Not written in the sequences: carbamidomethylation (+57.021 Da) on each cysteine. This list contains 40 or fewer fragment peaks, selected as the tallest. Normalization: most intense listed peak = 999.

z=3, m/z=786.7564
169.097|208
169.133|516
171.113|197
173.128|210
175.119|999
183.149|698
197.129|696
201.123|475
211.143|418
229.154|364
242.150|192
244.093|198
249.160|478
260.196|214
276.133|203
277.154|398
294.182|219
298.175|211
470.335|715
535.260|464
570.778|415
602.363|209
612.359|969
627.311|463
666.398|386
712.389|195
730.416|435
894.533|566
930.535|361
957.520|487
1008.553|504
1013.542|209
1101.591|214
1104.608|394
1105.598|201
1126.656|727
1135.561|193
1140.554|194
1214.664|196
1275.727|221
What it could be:
1) LPGTEPSLPDGAPPVTVQAATLAR (prob. 90%)
Modifications: none | Intensity explained: 36% | Cleavages seen: 7 of 23 | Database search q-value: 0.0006 | From protein: Dedicator of cytokinesis protein 6 (DOCK6, Q96HP0) | Position in protein: 842-865 | Order not shown by the fragments: L1-P2, G3-A12, P14-V15, T16-V17, A19-A23
Assigned peaks: {"175.119": "y1", "612.359": "y12 2+", "1126.656": "y11", "183.149": "a2", "730.416": "y7", "211.143": "b2", "930.535": "y9", "294.182": "internal PPV", "298.175": "internal PSL", "602.363": "y6", "244.093": "internal DGA", "1135.561": "b12"}

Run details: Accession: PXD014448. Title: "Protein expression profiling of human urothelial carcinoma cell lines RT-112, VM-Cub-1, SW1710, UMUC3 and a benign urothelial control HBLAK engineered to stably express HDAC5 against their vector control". The sample material stems from Homo sapiens. Experimental condition: strain: HBLAK; material: cultured cells; genotype: empty vector control; health: benign urothelial; medium: CnT-Prime epithelial culture medium. For digestion, trypsin was used. The spectra come from Q Exactive, and fragmentation was by HCD.